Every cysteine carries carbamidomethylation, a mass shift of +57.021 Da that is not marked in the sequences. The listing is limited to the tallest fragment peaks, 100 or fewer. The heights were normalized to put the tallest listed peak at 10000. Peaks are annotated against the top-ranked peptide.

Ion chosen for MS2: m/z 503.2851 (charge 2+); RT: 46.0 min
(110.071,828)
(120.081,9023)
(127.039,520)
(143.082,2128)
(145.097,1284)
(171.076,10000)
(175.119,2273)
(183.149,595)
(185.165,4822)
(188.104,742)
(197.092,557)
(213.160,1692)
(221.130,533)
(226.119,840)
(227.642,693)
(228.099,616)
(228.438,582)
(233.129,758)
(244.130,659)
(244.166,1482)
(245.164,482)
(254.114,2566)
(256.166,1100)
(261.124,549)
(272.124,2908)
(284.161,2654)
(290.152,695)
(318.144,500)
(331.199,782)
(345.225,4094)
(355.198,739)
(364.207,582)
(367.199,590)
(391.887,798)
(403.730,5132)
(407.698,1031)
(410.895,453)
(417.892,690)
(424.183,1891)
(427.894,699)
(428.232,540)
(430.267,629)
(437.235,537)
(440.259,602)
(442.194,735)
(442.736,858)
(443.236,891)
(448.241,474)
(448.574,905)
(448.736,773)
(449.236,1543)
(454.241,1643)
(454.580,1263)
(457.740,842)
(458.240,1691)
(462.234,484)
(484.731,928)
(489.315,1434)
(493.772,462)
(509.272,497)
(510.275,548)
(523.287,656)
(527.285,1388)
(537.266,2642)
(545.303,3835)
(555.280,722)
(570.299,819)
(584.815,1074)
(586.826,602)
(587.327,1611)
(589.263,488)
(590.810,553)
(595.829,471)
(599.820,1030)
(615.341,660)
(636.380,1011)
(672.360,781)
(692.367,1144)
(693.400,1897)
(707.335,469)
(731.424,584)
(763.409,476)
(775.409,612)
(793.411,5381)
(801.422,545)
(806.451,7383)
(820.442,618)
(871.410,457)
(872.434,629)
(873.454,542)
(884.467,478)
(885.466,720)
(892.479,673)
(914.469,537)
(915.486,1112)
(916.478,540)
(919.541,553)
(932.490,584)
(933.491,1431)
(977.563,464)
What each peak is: 244.166 is y2 +PK; 331.199 is y3 +S; 430.267 is y4 +V; 692.367 is y6 +FD; 793.411 is y7 +T; 892.479 is y8 +V; 213.160 is b2 +LV; 527.285 is y5-H2O; 185.165 is a2; 284.161 is int(VSP); 120.081 is imm(F)
Likeliest peptide: LVTFDVSPK - highly likely
Modifications: none
Elemental formula: C47H76N10O14
Calculated monoisotopic mass: 1004.5542 Da
Precursor mass error: +1.4 ppm
Explained intensity: 22%
Bonds covered: 6 of 8

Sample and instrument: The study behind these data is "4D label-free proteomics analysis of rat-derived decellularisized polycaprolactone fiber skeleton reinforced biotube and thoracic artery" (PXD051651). The sample under study is from Rattus norvegicus. Sample conditions: material: decellularized polycaprolactone fiber reinforced biotube. Digestion enzyme: trypsin. Measured on Orbitrap Fusion (HCD).